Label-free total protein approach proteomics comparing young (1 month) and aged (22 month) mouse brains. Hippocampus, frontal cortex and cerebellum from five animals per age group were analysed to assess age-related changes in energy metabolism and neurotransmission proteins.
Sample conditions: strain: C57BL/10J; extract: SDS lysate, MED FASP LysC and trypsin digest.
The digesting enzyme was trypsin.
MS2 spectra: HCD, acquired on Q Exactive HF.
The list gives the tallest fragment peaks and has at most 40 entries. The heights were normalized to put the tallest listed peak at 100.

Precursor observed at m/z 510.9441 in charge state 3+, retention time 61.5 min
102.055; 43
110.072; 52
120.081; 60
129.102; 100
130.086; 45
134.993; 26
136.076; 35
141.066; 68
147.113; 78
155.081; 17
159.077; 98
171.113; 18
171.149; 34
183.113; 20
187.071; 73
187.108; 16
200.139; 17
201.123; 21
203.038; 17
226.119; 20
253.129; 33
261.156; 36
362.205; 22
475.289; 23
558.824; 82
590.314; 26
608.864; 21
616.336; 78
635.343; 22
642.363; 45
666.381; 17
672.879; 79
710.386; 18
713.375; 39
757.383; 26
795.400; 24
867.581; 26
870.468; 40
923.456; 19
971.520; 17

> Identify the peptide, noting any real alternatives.
1. GEIDSRVAIDLTNK [confident, 98%]

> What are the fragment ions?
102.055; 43 imm. E
110.072; 52 ?
120.081; 60 ?
129.102; 100 y1-H2O+
130.086; 45 y1-NH3+
134.993; 26 ?
136.076; 35 ?
141.066; 68 ?
147.113; 78 y1+
155.081; 17 ?
159.077; 98 a2+
171.113; 18 VA internal
171.149; 34 ?
183.113; 20 ?
187.071; 73 b2+
187.108; 16 ?
200.139; 17 ?
201.123; 21 ?
203.038; 17 ?
226.119; 20 ?
253.129; 33 ?
261.156; 36 y2+
362.205; 22 y3+
475.289; 23 y4+
558.824; 82 y10++
590.314; 26 y5+
608.864; 21 ?
616.336; 78 y11++
635.343; 22 ?
642.363; 45 ?
666.381; 17 ?
672.879; 79 y12++
710.386; 18 ?
713.375; 39 ?
757.383; 26 b7+
795.400; 24 ?
867.581; 26 ?
870.468; 40 ?
923.456; 19 ?
971.520; 17 ?

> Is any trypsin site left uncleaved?
1, namely after R6.